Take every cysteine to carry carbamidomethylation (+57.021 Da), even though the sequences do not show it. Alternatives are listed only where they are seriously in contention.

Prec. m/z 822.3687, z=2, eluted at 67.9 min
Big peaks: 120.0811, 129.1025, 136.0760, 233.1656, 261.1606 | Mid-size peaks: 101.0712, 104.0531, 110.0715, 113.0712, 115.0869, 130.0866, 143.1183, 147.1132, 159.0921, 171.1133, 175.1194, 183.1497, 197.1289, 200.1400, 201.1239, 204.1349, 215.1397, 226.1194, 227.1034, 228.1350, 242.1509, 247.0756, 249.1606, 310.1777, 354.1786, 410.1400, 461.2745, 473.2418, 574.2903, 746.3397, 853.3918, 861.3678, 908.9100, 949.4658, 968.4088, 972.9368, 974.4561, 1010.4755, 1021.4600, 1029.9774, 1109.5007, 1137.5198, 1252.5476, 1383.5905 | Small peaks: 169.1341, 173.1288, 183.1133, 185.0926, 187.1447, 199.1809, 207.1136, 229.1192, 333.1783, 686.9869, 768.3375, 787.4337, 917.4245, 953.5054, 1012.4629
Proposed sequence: FLMDYIDGDTYYK
Assignment confidence: 0.99
Calculated mass: 1642.7225 Da; Mass error: +0.2 ppm; Intensity explained: 57%; Bonds covered: 10 of 12; Observed mass: 1642.723 Da; Order not fixed by the main ion series: F1-L2, G8-D9
Peak labels: 104.05 is immonium M | 120.08 is immonium F | 129.10 is y1-H2O | 130.09 is y1-NH3 | 136.08 is immonium Y | 147.11 is y1 | 201.12 is int ID-CO | 229.12 is int ID | 233.17 is a2 | 247.08 is int MD | 261.16 is b2 | 310.18 is y2 | 410.14 is int MDY | 473.24 is y3 | 574.29 is y4 | 746.34 is y6 | 861.37 is y7 | 974.46 is y8 | 1137.52 is y9 | 1252.55 is y10 | 1383.59 is y11

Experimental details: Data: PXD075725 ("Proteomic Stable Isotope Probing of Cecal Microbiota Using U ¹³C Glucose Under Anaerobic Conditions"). Recorded for this sample: organism: mouse cecal microbiota; treatment: 100% U-13C glucose labelling; medium: deoxygenated M9 medium with 0.3 g/L sodium thioglycolate; setting: anaerobic incubation. The peptides result from digestion with trypsin. Measured on Orbitrap Fusion Lumos (HCD).